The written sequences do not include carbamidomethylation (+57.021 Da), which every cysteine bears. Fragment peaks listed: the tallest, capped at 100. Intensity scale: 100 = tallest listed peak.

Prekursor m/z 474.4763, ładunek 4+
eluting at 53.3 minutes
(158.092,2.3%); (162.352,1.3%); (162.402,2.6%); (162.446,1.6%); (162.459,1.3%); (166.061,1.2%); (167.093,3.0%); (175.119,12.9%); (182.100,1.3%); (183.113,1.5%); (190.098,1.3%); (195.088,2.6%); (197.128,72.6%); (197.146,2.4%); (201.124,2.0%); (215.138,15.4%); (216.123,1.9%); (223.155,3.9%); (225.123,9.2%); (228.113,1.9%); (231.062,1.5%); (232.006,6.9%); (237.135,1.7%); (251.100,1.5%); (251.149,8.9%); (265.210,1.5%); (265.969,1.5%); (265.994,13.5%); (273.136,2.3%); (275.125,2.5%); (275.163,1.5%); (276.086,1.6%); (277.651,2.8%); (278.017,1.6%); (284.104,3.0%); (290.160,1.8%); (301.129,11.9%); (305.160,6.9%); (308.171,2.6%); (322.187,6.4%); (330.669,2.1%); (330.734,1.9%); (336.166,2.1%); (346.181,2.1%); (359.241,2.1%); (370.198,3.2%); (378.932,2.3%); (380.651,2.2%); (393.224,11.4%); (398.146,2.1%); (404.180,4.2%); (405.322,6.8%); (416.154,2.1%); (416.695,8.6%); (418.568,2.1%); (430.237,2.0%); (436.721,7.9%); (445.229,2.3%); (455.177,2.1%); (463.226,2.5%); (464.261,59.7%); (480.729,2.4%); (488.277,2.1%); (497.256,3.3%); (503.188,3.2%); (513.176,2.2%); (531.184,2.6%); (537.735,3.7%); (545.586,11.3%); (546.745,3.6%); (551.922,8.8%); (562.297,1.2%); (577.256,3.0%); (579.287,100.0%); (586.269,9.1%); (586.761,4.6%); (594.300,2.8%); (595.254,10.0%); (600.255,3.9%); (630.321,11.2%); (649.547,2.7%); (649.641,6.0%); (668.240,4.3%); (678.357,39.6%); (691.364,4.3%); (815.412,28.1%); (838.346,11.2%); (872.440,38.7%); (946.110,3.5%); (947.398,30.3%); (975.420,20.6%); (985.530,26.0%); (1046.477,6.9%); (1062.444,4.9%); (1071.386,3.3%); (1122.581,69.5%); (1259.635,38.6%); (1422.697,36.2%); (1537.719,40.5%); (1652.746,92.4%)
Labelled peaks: y1-NH3 (158.092), int. GH-CO (167.093), y1 (175.119), int. GH (195.088), a2 (215.138), int. HL-CO (223.155), b2-H2O (225.123), int. DD (231.062), int. HV (237.135), int. HL (251.149), int. YH-CO (273.136), int. HH (275.125), int. YH (301.129), y2-NH3 (305.160), int. HLG (308.171), y2 (322.187), y3 (393.224), int. DYH (416.154), y8(2+) (436.721), int. HHLG (445.229), b4-H2O (455.177), y4 (464.261), int. DDYH (531.184), y5 (579.287), b10-H2O(2+) (600.255), y11(2+) (630.321), y6 (678.357), y7 (815.412), y8 (872.440), y9 (985.530), y10 (1122.581), y11 (1259.635), y12 (1422.697), y13 (1537.719), y14 (1652.746)
Peptide call: ELDDYHHLGHVDAAFR, probability 99%
Elemental formula: C84H119N25O26 | Calculated mass: 1893.8758 Da | Mass error: +0.2 ppm | Bonds covered: 14 of 15 | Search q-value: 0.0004

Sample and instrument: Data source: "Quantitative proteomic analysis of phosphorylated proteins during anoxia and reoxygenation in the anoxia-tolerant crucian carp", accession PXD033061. Taxon: Carassius carassius. The sample: material: brain; extract: phosphopeptides (TiO2 enrichment). The digest was prepared with trypsin. Measurements were performed with Q Exactive as the instrument.